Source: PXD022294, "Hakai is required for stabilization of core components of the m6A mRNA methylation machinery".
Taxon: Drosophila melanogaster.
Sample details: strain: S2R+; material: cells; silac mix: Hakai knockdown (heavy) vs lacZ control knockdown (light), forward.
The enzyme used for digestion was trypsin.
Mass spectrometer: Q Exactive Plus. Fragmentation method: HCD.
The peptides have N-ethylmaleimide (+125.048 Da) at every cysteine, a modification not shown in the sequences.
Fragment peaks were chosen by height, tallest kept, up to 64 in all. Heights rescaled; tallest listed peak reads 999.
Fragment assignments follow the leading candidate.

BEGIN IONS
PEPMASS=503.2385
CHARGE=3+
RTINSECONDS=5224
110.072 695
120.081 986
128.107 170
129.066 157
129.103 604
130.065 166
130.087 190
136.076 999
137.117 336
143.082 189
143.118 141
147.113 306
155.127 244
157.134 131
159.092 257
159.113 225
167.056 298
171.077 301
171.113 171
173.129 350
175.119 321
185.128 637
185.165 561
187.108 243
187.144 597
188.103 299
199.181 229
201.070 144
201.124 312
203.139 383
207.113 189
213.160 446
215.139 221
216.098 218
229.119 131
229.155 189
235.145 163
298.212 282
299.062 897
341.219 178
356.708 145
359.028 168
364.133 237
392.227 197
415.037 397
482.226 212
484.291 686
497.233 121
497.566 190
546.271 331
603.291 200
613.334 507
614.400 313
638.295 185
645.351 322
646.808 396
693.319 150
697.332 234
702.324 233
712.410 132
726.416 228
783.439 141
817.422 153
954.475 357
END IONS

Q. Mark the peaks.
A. 185.128: y1 | 298.212: y2 | 484.291: y3 | 613.334: y4 | 726.416: y5 | 954.475: y6 | 546.271: y7++ | 603.291: y8++ | 646.808: y9++ | 697.332: y10++ | 216.098: b2 | 638.295: y9-NH3++ | 188.103: a2 | 497.233: parent-H2O+++ | 497.566: parent-NH3+++ | 110.072: Imm-H | 159.092: Imm-W

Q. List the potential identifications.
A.
#1 NTSNHCLEWLR[+10.0083], probability 0.99

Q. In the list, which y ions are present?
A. y1, y2, y3, y4, y5, y6, y7, y8, y9 and y10.

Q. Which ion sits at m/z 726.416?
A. The peak at m/z 726.416 comes from y5, that is, the last 5 residues (LEWLR), charge 1+.